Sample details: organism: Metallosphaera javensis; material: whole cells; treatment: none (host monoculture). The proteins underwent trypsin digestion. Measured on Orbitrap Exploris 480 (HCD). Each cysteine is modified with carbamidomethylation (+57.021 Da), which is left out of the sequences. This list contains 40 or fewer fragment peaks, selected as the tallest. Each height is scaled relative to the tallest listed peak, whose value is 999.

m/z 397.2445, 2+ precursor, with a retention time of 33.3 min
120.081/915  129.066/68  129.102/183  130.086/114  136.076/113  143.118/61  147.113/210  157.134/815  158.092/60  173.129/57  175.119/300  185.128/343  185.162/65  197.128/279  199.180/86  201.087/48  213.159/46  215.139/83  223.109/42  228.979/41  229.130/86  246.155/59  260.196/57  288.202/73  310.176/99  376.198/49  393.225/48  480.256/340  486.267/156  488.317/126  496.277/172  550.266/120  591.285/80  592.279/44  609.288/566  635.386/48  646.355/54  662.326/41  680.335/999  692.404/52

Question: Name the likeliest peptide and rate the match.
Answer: ALIVSYK
Estimated probability: 0.90

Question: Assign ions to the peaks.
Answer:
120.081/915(?)  129.066/68(?)  129.102/183(y1-H2O)  130.086/114(y1-NH3)  136.076/113(Imm-Y)  143.118/61(?)  147.113/210(y1)  157.134/815(a2)  158.092/60(?)  173.129/57(?)  175.119/300(?)  185.128/343(b2)  185.162/65(?)  197.128/279(?)  199.180/86(?)  201.087/48(?)  213.159/46(?)  215.139/83(?)  223.109/42(?)  228.979/41(?)  229.130/86(?)  246.155/59(?)  260.196/57(?)  288.202/73(?)  310.176/99(y2)  376.198/49(?)  393.225/48(?)  480.256/340(?)  486.267/156(?)  488.317/126(?)  496.277/172(y4)  550.266/120(?)  591.285/80(?)  592.279/44(?)  609.288/566(?)  635.386/48(?)  646.355/54(?)  662.326/41(?)  680.335/999(?)  692.404/52(?)

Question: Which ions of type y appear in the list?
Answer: y1, y2 and y4.

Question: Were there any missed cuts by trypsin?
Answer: None.

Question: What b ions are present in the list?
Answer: b2.